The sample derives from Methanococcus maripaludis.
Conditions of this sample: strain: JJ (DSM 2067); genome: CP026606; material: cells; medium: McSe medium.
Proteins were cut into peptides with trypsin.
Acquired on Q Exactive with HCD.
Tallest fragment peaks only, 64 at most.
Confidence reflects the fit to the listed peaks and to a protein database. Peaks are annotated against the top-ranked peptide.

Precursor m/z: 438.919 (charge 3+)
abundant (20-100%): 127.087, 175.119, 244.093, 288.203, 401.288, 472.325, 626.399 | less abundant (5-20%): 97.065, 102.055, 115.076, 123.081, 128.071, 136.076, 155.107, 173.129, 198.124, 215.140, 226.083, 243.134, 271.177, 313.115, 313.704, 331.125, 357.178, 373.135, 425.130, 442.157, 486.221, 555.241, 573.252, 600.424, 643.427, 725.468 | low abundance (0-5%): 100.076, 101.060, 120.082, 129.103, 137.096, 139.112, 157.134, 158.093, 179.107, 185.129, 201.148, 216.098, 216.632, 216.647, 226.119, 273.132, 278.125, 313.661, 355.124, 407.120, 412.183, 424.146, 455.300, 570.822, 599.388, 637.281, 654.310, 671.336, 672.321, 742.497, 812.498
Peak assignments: 175.119 = y(1) +R; 288.203 = y(2) +L; 401.288 = y(3) +L; 201.148 = y(3)++; 472.325 = y(4) +A; 643.427 = y(5) +K[Carbamyl]; 742.497 = y(6) +V; 243.134 = b(2) +IE; 357.178 = b(3) +N; 486.221 = b(4) +E; 573.252 = b(5) +S; 672.321 = b(6) +V; 570.822 = b(10)++; 158.093 = y(1)-NH3; 271.177 = y(2)-NH3; 455.300 = y(4)-NH3; 626.399 = y(5)-NH3; 313.704 = y(5)-NH3++; 725.468 = y(6)-NH3; 812.498 = y(7)-NH3; 555.241 = b(5)-H2O; 654.310 = b(6)-H2O; 215.140 = a(2); 157.134 = int. AL-CO; 185.129 = int. AL; 216.098 = int. EN-CO; 226.083 = int. EN-H2O; 244.093 = int. EN; 313.115 = int. NES-H2O; 331.125 = int. NES; 355.124 = int. ENE-H2O; 373.135 = int. ENE; 102.055 = Imm-E
Rank 1: IENESVK[Carbamyl]ALLR (confidence 0.90)
Elemental formula: C56H99N17O19 | Explained intensity: 68% | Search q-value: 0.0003 | Neutral mass: 1313.735 Da